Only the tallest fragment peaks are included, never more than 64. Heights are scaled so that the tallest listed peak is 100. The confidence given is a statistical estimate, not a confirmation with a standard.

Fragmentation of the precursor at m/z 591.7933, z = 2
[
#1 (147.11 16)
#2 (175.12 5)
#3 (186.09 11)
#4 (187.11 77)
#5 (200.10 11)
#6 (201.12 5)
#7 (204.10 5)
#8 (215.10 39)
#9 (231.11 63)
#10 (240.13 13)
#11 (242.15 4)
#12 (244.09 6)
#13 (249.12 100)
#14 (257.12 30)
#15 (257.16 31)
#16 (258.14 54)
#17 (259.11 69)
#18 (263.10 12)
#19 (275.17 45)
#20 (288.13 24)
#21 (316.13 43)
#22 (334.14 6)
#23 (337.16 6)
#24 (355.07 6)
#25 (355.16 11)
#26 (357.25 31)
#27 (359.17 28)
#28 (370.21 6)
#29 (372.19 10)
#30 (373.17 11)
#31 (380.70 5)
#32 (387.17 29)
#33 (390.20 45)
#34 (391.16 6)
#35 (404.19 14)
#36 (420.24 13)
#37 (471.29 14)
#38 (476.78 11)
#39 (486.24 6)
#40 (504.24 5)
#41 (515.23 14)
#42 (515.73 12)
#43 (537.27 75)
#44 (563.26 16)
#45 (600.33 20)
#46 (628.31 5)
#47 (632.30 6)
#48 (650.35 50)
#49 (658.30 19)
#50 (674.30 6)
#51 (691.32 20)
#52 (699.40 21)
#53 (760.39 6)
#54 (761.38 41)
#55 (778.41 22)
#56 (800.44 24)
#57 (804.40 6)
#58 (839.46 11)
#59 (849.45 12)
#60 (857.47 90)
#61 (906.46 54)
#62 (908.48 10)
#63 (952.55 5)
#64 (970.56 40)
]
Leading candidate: EFGAQLFDQK - very strong
Formula: C54H79N13O17; Calculated mass: 1181.5717 Da; Precursor error: +0.3 ppm; Intensity explained: 55%; Protein match: PLD phosphodiesterase domain-containing protein (B9G79_01555, A0A1Z3N4E1); Organism: Bdellovibrio bacteriovorus; Precursor neutral mass: 1181.572 Da
Fragment ions: y1 = 147.11; internal AQ = 200.10; internal QL = 242.15; internal DQ = 244.09; a2 = 249.12; internal GAQ = 257.12; y2-18 = 257.16; y2-17 = 258.14; b2-18 = 259.11; internal FD = 263.10; y2 = 275.17; b3-18 = 316.13; b3 = 334.14; internal GAQL = 370.21; y3-18 = 372.19; y3-17 = 373.17; y6-18^2 = 380.70; b4-18 = 387.17; y3 = 390.20; internal FDQ = 391.16; internal FGAQ = 404.19; internal QLFD = 504.24; b5-18 = 515.23; y4 = 537.27; b6-18 = 628.31; y5 = 650.35; y6-18 = 760.39; y6-17 = 761.38; y6 = 778.41; y7 = 849.45; y8 = 906.46

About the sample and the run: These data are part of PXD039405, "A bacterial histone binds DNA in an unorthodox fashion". Experimental condition: organism: Bdellovibrio bacteriovorus; material: cells; extract: whole cell extract; method: Q Exactive, HCD, 120 min gradient. The protease here was trypsin. Note that fragmentation was by HCD.